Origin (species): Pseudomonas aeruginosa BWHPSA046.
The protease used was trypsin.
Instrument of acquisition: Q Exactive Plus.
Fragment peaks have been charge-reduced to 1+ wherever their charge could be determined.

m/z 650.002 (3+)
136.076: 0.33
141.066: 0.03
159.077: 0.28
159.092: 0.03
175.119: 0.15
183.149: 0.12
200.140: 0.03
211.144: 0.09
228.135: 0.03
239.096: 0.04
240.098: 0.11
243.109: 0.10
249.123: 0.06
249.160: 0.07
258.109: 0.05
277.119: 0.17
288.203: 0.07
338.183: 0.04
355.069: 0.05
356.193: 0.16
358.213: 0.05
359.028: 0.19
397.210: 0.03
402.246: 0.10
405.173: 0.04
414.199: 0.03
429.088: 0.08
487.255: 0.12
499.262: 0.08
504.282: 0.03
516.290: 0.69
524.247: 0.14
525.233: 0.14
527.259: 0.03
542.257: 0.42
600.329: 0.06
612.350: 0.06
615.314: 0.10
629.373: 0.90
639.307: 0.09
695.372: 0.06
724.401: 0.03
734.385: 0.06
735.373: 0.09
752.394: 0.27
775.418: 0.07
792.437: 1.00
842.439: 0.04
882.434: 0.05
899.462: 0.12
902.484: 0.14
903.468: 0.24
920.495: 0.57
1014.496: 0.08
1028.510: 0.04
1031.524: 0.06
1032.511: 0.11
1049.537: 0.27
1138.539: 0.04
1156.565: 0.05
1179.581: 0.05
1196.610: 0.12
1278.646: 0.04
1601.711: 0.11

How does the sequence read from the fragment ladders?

For precursor m/z 650.002 and charge 3+: neutral mass 1946.984 Da.

The y series goes from the C-terminus, and its starting value is water plus a proton (19.018):
y1 175.119: +156.101 = R
y2 288.203: +113.084 = L/I
y3 402.246: +114.043 = N
y4 516.290: +114.044 = N
y5 629.373: +113.083 = L/I
y6 792.437: +163.064 = Y
y7 920.495: +128.058 = Q
y8 1049.537: +129.042 = E
y9 1196.610: +147.073 = F
Gap from the last y ion to MH+: 751.38 = a gap that this step does not resolve

With a proton (1.007) as the starting point, the b ladder from the N-terminus reads:
b2 243.109: +242.102 = perhaps N + Q (order unknown)
b3 356.193: +113.084 = L/I
b4 542.257: +186.064 = E(+57.02)
b5 639.307: +97.050 = P
b6 752.394: +113.087 = L/I
b7 899.462: +147.068 = F
b8 1028.510: +129.048 = E
b9 1156.565: +128.055 = Q

That gives [242.102 Da]LE(+57.02)PLFEQYLNNLR; these steps do not settle the rest. L = Leu or Ile.

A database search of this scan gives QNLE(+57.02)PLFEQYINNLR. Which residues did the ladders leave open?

Gap 242.102 -> QN (242.102)
Its calculated mass is 1946.985 Da, and the precursor gives 1946.984.

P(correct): 90%
Peak labels:
immonium Y: 136.076
y1: 175.119
internal-PL-CO: 183.149
internal-NL-CO: 200.140
internal-PL: 211.144
internal-NL: 228.135
internal-EQ-H2O: 240.098
b2: 243.109
internal-FE-CO: 249.123
internal-EQ: 258.109
internal-FE: 277.119
y2: 288.203
b3-H2O: 338.183
b3: 356.193
internal-PLF: 358.213
internal-LE(+57.02)P: 397.210
y3: 402.246
internal-NLE(+57.02): 414.199
internal-PLFE: 487.255
y4-NH3: 499.262
y4: 516.290
b4-H2O: 524.247
b4-NH3: 525.233
b4: 542.257
y5-NH3: 612.350
internal-PLFEQ: 615.314
y5: 629.373
b5: 639.307
a6: 724.401
b6-H2O: 734.385
b6-NH3: 735.373
b6: 752.394
y6: 792.437
b7-NH3: 882.434
b7: 899.462
y7-NH3: 903.468
y7: 920.495
b8: 1028.510
y8-H2O: 1031.524
y8-NH3: 1032.511
y8: 1049.537
b9: 1156.565
y9-NH3: 1179.581
y9: 1196.610